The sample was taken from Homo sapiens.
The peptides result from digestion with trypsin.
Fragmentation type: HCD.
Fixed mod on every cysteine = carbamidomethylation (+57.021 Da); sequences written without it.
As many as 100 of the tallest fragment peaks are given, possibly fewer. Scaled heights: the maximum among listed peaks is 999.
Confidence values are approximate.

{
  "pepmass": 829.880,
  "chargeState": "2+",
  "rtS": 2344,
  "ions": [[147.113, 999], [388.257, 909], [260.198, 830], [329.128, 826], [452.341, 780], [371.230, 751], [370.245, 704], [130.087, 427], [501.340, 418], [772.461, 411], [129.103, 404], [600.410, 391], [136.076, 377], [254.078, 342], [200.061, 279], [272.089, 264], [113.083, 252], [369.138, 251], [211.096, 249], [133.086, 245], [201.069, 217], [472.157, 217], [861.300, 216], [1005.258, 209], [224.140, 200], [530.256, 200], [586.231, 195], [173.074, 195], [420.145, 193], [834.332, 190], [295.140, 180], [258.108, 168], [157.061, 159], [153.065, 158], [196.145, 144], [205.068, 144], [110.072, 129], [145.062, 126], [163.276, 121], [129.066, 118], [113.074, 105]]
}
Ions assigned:
y1-H2O 129.10
y1-NH3 130.09
y1 147.11
y2 260.20
y3-H2O 370.25
y3-NH3 371.23
y3 388.26
y4 501.34
y5 600.41
y7 772.46
Putative peptide: EN(+0.98)PCQEQGDVIQIK (0.60); or ENPCQ(+0.98)EQGDVIQIK (0.10); or ENPCQEQ(+0.98)GDVIQIK (0.10); or something else (0.20)
Positional isomers that this scan does not fully resolve.
From protein: Negative elongation factor A (NELFA, Q9H3P2) | Organism: Homo sapiens